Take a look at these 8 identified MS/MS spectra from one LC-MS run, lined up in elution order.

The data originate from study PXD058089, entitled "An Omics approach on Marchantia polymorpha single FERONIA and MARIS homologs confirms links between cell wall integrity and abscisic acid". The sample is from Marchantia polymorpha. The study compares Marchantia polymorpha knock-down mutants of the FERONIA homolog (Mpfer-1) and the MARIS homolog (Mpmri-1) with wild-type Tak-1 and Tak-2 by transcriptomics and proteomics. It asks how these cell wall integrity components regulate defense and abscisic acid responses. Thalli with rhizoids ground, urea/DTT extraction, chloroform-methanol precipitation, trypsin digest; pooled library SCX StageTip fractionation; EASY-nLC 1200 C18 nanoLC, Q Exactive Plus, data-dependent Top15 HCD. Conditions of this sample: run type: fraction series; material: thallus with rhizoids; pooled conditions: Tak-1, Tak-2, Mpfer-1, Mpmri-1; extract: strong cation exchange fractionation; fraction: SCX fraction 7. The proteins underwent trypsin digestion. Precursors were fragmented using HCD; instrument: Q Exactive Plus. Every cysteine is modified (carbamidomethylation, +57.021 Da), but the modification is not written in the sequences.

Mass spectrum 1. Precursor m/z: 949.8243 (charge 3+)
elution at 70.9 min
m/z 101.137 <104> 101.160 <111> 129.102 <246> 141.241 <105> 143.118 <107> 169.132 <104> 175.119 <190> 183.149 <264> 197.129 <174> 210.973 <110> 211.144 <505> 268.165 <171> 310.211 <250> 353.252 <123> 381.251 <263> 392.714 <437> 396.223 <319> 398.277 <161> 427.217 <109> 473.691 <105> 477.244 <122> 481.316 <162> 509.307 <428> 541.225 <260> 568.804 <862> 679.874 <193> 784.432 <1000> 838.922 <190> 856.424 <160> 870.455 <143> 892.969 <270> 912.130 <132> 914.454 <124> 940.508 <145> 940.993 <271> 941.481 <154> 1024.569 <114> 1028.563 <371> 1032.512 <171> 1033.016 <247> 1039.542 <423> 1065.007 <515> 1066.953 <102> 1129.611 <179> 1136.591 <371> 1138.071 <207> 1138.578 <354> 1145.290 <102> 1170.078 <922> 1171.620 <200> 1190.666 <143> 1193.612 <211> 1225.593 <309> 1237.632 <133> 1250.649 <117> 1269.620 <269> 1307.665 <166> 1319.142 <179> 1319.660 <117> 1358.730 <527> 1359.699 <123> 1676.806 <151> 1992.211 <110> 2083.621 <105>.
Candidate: LPVAQPLPHAM(ox)PAGGSGGGPPGTPPLSTNR [90%]
Matched peaks:
169.132 → int. PV-28
175.119 → y1
183.149 → a2
197.129 → int. PV
211.144 → b2
268.165 → int. PVA
310.211 → b3
353.252 → a4
381.251 → b4
392.714 → y7^2
396.223 → int. PVAQ
477.244 → y4
509.307 → b5
568.804 → y11^2
784.432 → y7
838.922 → y19^2
856.424 → b19^2
912.130 → y29^3
1032.512 → b23^2
1033.016 → y23-64^2
1039.542 → y10
1065.007 → y23^2
1136.591 → y11
1138.071 → y25-64^2
1138.578 → y25-64^2 13C
1170.078 → y25^2
1171.620 → b11
1193.612 → y12
1225.593 → y26-17^2
1237.632 → y27-64^2
1250.649 → y13
1269.620 → y27^2
1307.665 → y14
1319.142 → y28^2
1676.806 → y19

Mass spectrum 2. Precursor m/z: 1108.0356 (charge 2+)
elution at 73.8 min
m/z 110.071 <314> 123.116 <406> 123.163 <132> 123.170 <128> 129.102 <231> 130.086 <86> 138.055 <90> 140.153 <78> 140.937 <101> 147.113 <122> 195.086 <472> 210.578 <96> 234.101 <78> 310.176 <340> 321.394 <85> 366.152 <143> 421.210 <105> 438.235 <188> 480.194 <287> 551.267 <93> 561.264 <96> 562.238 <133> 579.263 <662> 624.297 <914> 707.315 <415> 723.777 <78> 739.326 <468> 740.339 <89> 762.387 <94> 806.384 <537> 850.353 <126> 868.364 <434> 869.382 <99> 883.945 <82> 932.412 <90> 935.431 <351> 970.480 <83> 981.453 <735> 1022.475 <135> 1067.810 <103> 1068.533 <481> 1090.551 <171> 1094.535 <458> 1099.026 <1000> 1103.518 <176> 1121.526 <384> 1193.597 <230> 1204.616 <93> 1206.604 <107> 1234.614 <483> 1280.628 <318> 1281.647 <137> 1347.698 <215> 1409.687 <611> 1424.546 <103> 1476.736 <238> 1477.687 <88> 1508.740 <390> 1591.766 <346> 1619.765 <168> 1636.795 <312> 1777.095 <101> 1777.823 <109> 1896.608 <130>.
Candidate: HGGNNVQVESVILEDGEQYK [99%]
Matched peaks:
110.071 → immonium H
129.102 → y1-18
130.086 → y1-17
147.113 → y1
195.086 → b2
234.101 → b3-18
310.176 → y2
366.152 → b4
421.210 → y3-17
438.235 → y3
480.194 → b5
551.267 → a6
561.264 → b11^2
562.238 → b6-17
579.263 → b6
624.297 → y5
707.315 → b7
739.326 → y6
806.384 → b8
850.353 → y7-18
868.364 → y7
935.431 → b9
981.453 → y8
1022.475 → b10
1094.535 → y9
1099.026 → prec-18^2
1103.518 → b11-18
1121.526 → b11
1193.597 → y10
1234.614 → b12
1280.628 → y11
1347.698 → b13
1409.687 → y12
1476.736 → b14
1508.740 → y13
1591.766 → b15
1619.765 → y14-17
1636.795 → y14
1777.823 → b17

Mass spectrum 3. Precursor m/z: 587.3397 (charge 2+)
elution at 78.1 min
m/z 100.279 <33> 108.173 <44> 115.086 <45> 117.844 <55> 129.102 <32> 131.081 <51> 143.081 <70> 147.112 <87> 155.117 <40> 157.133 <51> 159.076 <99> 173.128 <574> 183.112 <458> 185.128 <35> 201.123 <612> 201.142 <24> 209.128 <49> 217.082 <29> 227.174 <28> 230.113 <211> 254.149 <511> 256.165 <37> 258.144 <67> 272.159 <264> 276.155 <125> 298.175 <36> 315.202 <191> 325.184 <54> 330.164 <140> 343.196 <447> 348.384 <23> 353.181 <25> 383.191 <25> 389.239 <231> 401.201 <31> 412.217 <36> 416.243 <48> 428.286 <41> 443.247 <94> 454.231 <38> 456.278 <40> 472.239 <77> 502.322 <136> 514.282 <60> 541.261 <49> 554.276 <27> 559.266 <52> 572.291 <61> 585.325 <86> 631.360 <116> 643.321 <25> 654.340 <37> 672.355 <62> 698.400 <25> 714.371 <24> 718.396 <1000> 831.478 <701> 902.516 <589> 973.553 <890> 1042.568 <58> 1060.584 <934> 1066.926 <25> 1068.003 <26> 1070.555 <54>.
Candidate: ISAAISEILEK [99%]
Matched peaks:
115.086 → int. AA-28
129.102 → y1-18
131.081 → int. SA-28
143.081 → int. AA
147.112 → y1
157.133 → int. AI-28
159.076 → int. SA
173.128 → a2
183.112 → b2-18
185.128 → int. AI
201.123 → b2
217.082 → int. SE
227.174 → int. IL
230.113 → int. SAA
254.149 → b3-18
256.165 → int. AAI
258.144 → y2-18
272.159 → b3
276.155 → y2
315.202 → a4
325.184 → b4-18
330.164 → int. ISE
343.196 → b4
389.239 → y3
401.201 → int. AISE
416.243 → y7^2
428.286 → a5
443.247 → y8-17^2
456.278 → b5
502.322 → y4
631.360 → y5
654.340 → b7-18
672.355 → b7
718.396 → y6
831.478 → y7
902.516 → y8
973.553 → y9
1042.568 → y10-18
1060.584 → y10

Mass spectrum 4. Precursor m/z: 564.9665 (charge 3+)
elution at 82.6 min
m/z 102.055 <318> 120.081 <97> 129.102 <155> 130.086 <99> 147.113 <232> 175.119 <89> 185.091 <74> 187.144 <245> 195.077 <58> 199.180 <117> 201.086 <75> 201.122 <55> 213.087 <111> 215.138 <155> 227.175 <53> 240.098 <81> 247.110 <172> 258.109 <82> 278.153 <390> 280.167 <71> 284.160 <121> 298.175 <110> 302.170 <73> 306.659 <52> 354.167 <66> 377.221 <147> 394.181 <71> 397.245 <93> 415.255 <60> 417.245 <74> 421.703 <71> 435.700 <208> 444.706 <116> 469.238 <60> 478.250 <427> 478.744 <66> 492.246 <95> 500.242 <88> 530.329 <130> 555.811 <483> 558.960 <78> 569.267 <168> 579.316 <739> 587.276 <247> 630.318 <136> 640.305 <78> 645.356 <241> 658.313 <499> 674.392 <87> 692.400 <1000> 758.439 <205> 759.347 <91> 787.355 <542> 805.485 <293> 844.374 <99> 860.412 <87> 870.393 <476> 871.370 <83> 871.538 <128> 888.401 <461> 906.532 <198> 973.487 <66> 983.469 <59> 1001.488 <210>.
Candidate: ERDVSAETLLTTVMK [99%]
Matched peaks:
102.055 → a1
129.102 → y1-18
130.086 → y1-17
147.113 → y1
187.144 → int. TL-28
199.180 → int. LL-28
201.086 → int. AE
201.122 → int. TV
215.138 → int. TL
227.175 → int. LL
278.153 → y2
284.160 → int. TTV-18
302.170 → int. TTV
377.221 → y3
394.181 → b7^2
415.255 → int. LTTV
435.700 → b8-18^2
444.706 → b8^2
492.246 → b9-18^2
500.242 → b4
558.960 → prec-18^3
569.267 → b5-18
579.316 → y5
587.276 → b5
630.318 → a6
640.305 → b6-18
658.313 → b6
674.392 → y6-18
692.400 → y6
787.355 → b7
805.485 → y7
860.412 → a8
870.393 → b8-18
871.370 → b8-17
888.401 → b8
906.532 → y8
973.487 → a9
983.469 → b9-18
1001.488 → b9

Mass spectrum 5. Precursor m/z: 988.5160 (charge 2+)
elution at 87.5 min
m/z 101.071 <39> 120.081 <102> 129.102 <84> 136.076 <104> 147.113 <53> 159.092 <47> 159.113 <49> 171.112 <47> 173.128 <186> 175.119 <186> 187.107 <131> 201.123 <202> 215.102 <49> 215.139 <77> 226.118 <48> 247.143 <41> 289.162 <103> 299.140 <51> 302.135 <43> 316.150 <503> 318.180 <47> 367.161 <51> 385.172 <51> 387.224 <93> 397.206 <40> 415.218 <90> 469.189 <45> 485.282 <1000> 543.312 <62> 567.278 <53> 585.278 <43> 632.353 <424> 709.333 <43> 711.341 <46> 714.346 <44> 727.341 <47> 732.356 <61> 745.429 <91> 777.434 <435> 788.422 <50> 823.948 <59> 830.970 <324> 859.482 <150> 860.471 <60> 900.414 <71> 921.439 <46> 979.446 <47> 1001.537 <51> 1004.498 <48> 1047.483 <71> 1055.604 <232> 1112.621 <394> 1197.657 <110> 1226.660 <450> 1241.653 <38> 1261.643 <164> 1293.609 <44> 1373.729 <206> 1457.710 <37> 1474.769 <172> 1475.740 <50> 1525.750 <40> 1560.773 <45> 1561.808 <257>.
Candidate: TVDVSTFNGPVNIFPVNR [99%]
Matched peaks:
120.081 → immonium F
159.113 → int. VS-28
173.128 → a2
175.119 → y1
187.107 → int. VS
201.123 → b2
215.102 → int. VD
289.162 → y2
302.135 → int. DVS
316.150 → b3
387.224 → a4
397.206 → b4-18
415.218 → b4
485.282 → y4
632.353 → y5
732.356 → b7-18
745.429 → y6
859.482 → y7
921.439 → b9
1055.604 → y9
1112.621 → y10
1226.660 → y11
1373.729 → y12
1474.769 → y13
1561.808 → y14

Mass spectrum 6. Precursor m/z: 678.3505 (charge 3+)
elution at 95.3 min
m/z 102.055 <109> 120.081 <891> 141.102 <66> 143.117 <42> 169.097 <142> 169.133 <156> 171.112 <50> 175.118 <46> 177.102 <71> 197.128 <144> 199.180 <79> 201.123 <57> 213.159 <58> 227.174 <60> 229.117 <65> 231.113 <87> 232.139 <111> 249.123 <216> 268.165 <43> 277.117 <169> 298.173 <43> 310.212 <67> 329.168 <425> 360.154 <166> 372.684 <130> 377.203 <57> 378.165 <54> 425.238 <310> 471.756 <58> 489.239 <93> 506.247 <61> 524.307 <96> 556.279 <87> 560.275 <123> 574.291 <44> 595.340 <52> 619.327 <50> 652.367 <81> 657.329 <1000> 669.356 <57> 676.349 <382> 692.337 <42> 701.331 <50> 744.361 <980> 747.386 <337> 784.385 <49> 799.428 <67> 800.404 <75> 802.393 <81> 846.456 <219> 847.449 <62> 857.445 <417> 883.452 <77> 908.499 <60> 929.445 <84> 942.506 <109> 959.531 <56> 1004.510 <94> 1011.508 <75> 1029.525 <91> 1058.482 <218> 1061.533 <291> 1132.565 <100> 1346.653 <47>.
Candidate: EFTPVIDVAGFLSPAQEGR [99%]
Matched peaks:
102.055 → a1
120.081 → immonium F
141.102 → int. PA-28
143.117 → int. VA-28
169.097 → int. PA
169.133 → int. PV-28
171.112 → int. VA
175.118 → y1
197.128 → int. PV
201.123 → int. LS
213.159 → int. VI
229.117 → int. ID
232.139 → y2
249.123 → a2
277.117 → b2
298.173 → int. TPV
310.212 → int. PVI
329.168 → y6^2
360.154 → b3-18
372.684 → y7^2
378.165 → b3
425.238 → int. PVID
489.239 → y4
524.307 → int. PVIDV
556.279 → b5-18
560.275 → y5
595.340 → int. PVIDVA
657.329 → y6
669.356 → b6-18
744.361 → y7
784.385 → b7-18
802.393 → b7
857.445 → y8
883.452 → b8-18
1004.510 → y9
1011.508 → b10-18
1029.525 → b10
1061.533 → y10
1132.565 → y11
1346.653 → y13

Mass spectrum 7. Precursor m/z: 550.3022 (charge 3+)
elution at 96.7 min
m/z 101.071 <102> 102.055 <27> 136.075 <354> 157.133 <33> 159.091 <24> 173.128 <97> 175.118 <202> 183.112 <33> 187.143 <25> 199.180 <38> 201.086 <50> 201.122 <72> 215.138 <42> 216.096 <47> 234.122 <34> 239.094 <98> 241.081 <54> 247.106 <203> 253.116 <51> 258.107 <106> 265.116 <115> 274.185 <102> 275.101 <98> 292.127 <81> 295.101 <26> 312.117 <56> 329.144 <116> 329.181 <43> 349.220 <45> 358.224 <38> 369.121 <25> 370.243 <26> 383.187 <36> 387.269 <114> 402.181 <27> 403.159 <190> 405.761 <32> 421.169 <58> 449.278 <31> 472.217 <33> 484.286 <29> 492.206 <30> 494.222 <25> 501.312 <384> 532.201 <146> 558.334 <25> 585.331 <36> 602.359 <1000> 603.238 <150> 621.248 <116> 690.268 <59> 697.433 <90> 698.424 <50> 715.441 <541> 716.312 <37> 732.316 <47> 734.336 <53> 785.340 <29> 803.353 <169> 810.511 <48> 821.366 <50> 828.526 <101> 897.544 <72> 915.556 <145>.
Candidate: EYQEALSLLTNLVR [99%]
Matched peaks:
101.071 → immonium Q
102.055 → a1
136.075 → immonium Y
173.128 → int. LS-28
175.118 → y1
183.112 → int. LS-18
187.143 → int. LT-28
201.086 → int. EA
201.122 → int. LS
215.138 → int. LT
216.096 → int. TN
258.107 → int. QE
265.116 → a2
274.185 → y2
275.101 → b2-18
292.127 → int. YQ
329.144 → int. QEA
329.181 → int. LTN
349.220 → y6-18^2
358.224 → y6^2
370.243 → y3-17
387.269 → y3
403.159 → b3-18
405.761 → y7-18^2
421.169 → b3
449.278 → y8-18^2
484.286 → y4-17
492.206 → int. YQEA
501.312 → y4
532.201 → b4-18
585.331 → y5-17
602.359 → y5
603.238 → b5-18
621.248 → b5
697.433 → y6-18
715.441 → y6
734.336 → b6
803.353 → b7-18
810.511 → y7-18
821.366 → b7
828.526 → y7
897.544 → y8-18
915.556 → y8

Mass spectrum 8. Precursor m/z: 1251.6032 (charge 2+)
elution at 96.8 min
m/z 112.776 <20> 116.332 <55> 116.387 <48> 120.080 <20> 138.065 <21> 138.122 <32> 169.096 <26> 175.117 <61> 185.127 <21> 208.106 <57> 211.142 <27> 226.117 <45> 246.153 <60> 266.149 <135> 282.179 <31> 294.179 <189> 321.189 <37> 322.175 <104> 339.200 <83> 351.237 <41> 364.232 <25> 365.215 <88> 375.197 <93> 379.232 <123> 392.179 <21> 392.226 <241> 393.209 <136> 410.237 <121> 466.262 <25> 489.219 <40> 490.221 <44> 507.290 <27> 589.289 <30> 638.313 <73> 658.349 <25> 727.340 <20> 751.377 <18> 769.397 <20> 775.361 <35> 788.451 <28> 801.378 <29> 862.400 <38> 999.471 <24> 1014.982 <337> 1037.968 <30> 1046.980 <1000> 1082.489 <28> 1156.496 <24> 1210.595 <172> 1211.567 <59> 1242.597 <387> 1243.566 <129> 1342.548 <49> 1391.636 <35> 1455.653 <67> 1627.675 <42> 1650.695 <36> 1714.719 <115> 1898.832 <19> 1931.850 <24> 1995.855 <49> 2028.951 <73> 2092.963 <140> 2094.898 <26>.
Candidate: QPLAPPAISGDLGEFM(ox)SWVDEAR [99%]
Matched peaks:
120.080 → immonium F
169.096 → int. AP
175.117 → y1
185.127 → int. LA
208.106 → b2-18
211.142 → int. PL
226.117 → b2
246.153 → y2
266.149 → int. APP
282.179 → int. PLA
321.189 → b3-18
322.175 → b3-17
339.200 → b3
375.197 → y3
379.232 → int. PLAP
392.226 → b4-18
393.209 → b4-17
410.237 → b4
466.262 → int. PPAIS
490.221 → y4
507.290 → b5
589.289 → y5
658.349 → b7-17
775.361 → y6
788.451 → b8
862.400 → y7
1014.982 → y19-64^2
1037.968 → y19-18^2
1046.980 → y19^2
1082.489 → y20^2
1156.496 → y9
1242.597 → prec-18^2
1342.548 → y11
1455.653 → y12
1627.675 → y14
1714.719 → y15
1898.832 → y17
1995.855 → y18
2028.951 → y19-64
2092.963 → y19